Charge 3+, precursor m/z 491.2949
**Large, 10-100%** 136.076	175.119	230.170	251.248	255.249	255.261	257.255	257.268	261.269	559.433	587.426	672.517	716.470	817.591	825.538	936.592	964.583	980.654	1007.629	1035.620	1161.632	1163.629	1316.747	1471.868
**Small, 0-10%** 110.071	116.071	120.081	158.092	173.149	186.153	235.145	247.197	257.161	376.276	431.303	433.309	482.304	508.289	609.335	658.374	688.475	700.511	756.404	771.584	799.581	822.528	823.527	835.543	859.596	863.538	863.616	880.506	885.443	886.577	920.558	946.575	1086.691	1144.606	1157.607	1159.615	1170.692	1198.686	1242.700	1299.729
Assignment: (tmt)-K(tmt)EFTAYVR (almost certain)
PTMs: a TMT 6/10/11-plex tag on the N-terminus and a TMT 6/10/11-plex tag on K1
Chemical formula: C63[13C]8H112N14[15N]2O17
Calculated mass: 1470.8600 Da
Mass error: +1.9 ppm
Backbone bonds with an ion: 7 of 7
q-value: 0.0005
Source protein: Heme binding protein 2 (A0A3Q2G4X8)
Residues: 124-131
Measured neutral mass: 1470.863 Da
Matched peaks: 175.119: y1; 508.289: y4; 609.335: y5; 756.404: y6; 885.443: y7; 587.426: b1; 716.470: b2; 863.538: b3; 964.583: b4; 1035.620: b5; 1198.686: b6; 158.092: y1-NH3; 257.161: y2-NH3; 946.575: b4-H2O; 559.433: a1; 688.475: a2; 835.543: a3; 936.592: a4; 1007.629: a5; 1170.692: a6; 1471.868: parent; 120.081: F immonium; 136.076: Y immonium; 230.170: cleaved tag

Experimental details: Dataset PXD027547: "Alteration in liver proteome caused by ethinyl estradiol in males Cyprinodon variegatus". Organism: Cyprinodon variegatus. Experimental condition: run type: fraction series; material: liver; sex: male; TMT mix: 5 ethinyl estradiol 100 ng/L pools and 5 solvent control (DMSO) pools; time: 7 days exposure. The protease used was trypsin. The mass spectrometer used for acquisition was LTQ Orbitrap Elite.